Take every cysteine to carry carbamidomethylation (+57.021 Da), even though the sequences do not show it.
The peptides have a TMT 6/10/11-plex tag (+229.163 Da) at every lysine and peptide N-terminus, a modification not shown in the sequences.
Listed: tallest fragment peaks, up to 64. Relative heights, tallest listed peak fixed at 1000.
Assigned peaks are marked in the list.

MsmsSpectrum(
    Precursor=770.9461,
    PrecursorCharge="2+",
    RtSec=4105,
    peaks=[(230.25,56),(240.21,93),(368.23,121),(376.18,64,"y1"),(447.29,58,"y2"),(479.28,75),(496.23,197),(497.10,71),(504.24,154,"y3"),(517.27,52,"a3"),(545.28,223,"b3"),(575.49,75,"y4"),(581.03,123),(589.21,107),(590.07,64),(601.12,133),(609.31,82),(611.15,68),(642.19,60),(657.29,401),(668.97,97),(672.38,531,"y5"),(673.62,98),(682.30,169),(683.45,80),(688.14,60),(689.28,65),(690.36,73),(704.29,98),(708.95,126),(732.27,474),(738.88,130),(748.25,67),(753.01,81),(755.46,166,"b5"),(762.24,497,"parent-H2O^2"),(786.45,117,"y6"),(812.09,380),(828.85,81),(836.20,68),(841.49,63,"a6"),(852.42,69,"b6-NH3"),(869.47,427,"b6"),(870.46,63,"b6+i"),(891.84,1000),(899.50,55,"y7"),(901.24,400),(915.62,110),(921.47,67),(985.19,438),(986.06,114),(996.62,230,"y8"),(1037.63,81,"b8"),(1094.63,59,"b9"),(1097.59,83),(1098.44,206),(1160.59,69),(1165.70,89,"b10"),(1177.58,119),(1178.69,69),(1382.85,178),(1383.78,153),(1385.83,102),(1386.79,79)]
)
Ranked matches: {"SNNPLNPAGAK": "very high, 99%"}
Modifications: only the fixed ones | Calculated mass: 1539.8775 Da | Precursor mass error: +0.1 ppm | Matched intensity: 31% | Cleavages seen: 8 of 10 | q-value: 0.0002 | Taxon: Paratrimastix pyriformis

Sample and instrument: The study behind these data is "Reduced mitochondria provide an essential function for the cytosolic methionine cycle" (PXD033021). The sample was prepared from Paratrimastix pyriformis. The sample: material: cells; tmt channels: differential centrifugation subcellular fractions (LOPIT). Proteins were subjected to digestion with trypsin. Spectra were acquired by CID fragmentation; the instrument was Orbitrap Fusion. The fragment scans are low resolution (about ±0.5 m/z).